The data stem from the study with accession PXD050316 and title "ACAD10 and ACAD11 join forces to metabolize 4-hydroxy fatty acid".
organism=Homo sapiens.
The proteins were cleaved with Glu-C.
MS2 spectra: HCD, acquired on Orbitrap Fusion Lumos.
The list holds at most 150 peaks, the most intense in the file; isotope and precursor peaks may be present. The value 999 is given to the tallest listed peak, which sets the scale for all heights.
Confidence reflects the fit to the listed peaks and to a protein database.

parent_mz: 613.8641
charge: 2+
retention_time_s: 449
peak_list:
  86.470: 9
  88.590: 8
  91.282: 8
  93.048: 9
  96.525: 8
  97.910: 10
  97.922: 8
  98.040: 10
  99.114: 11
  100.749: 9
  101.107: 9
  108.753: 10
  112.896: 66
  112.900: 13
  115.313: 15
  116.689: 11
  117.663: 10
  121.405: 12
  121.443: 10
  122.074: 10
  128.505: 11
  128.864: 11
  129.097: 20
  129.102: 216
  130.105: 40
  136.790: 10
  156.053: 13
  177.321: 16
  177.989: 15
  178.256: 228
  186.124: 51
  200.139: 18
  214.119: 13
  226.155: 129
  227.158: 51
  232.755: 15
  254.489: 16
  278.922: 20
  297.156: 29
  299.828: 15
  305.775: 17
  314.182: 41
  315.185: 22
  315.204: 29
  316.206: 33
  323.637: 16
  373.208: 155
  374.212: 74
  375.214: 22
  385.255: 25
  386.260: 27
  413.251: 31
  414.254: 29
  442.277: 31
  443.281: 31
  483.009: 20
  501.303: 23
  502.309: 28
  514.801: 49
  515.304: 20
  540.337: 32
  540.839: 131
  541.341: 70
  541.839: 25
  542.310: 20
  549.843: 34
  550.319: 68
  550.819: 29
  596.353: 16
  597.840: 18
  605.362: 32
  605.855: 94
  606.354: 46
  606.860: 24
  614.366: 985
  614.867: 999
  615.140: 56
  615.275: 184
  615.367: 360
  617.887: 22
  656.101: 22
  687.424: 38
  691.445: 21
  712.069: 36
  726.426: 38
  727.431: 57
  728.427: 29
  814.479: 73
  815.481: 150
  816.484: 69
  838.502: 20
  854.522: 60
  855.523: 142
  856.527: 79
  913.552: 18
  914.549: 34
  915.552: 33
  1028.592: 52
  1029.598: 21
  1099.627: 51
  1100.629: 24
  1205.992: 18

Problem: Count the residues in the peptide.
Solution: The peptide has 12 residues.

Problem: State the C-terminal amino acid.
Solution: Glutamate, symbol E.

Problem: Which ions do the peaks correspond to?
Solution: a1 101.107 | b2 200.139 | b3-NH3 297.156 | b3 314.182 | y3 373.208 | y3 isotope 374.212 | y3 2nd isotope 375.214 | a4 385.255 | b4 413.251 | y4 501.303 | b11²⁺ 540.337 | b8 726.426 | y8 814.479 | b9 854.522 | y9 913.552

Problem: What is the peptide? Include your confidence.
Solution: KANVGAGKKPKE
How sure: 99%

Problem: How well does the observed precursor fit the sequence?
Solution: Expected m/z 613.8644; deviation -0.5 ppm.

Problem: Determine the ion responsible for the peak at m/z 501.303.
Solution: At m/z 501.303 the ion is y4, which denotes the last 4 residues (KPKE), charge 1+.